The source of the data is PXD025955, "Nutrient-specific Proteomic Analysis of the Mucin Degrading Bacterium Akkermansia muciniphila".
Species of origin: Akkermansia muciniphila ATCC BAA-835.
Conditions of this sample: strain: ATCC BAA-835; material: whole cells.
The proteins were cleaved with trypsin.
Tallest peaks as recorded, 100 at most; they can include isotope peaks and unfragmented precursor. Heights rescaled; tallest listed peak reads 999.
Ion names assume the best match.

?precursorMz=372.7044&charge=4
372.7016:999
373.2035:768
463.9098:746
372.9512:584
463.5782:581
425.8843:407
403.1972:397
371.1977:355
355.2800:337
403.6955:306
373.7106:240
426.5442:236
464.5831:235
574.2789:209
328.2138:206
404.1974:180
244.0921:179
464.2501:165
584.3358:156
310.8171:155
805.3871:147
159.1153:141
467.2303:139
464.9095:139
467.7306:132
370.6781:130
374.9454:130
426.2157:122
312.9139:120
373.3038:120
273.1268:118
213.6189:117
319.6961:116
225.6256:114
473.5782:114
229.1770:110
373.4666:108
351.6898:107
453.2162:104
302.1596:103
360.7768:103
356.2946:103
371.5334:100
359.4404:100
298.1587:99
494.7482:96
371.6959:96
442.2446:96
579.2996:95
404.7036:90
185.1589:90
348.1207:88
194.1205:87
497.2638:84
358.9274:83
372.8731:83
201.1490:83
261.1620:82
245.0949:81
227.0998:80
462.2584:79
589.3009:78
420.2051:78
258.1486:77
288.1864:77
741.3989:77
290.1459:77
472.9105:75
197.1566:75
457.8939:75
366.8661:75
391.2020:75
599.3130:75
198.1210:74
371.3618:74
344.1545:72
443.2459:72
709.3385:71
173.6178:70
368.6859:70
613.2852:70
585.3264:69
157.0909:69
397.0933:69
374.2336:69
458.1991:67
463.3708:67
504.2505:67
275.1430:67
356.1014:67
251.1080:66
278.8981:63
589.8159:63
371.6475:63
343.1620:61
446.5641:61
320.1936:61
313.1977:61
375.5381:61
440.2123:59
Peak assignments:
225.6256 → y3++ +M[+15.9949]RK
579.2996 → y4 +E
290.1459 → y4++
805.3871 → y6 +PE
403.1972 → y6++
302.1596 → y7+++ +V
574.2789 → y9++ +DQ
425.8843 → y10+++ +K
463.5782 → y11+++ +L
584.3358 → b5
258.1486 → y4-CH4SO++
371.1977 → y6-CH4SO++
372.7016 → prec++++
343.1620 → int DQV
440.2123 → int DQVP
372.9512 → prec++++ iso1
373.2035 → prec++++ iso2
403.6955 → y6++ iso1
404.1974 → y6++ iso2
426.2157 → y10+++ iso1
463.9098 → y11+++ iso1
Sequence: VLKDQVPEEM[+15.9949]RK (confidence 95%)
Theoretical neutral mass: 1486.7814 Da | Precursor error: +4.8 ppm | Intensity explained: 45% | Bond coverage: 7 of 11 | Observed mass: 1486.788 Da | Residues the ladder does not order: D4-Q5, P7-E8, M10-K12